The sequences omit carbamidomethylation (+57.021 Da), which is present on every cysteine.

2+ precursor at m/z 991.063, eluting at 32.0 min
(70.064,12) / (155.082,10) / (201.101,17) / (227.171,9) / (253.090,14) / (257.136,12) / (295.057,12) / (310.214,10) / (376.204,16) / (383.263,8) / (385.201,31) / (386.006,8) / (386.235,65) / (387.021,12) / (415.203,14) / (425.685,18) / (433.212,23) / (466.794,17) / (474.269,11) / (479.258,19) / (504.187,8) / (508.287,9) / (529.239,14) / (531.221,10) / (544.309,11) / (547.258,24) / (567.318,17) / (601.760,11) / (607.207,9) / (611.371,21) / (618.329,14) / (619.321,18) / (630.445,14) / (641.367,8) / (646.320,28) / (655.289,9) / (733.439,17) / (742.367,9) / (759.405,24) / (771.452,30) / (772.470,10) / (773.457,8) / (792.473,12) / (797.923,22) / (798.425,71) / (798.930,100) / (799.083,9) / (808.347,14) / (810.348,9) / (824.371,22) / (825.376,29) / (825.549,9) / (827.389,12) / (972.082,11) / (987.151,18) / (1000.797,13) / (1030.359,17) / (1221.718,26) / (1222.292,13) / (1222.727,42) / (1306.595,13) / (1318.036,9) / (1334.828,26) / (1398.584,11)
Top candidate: NFLGDVIPPGITIVAQAVR at M+1
Confidence: very low
Not ruled out: NFLGDVIPPGITIVAQ(deam)AVR, very low
Deamidation and a 13C precursor both add about 1 Da.
Peak assignments under the best match: imm. P = 70.064 | b4-NH3 = 415.203 | b5-H2O = 529.239 | b5 = 547.258 | y12^2+ = 611.371 | a6 = 618.329 | b6 = 646.320 | b7-NH3 = 742.367 | b7 = 759.405 | y12 = 1221.718 | y12 M+1 = 1222.727 | y13 = 1334.828

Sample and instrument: Proteins were cut into peptides with trypsin. Fragmentation was carried out by CID.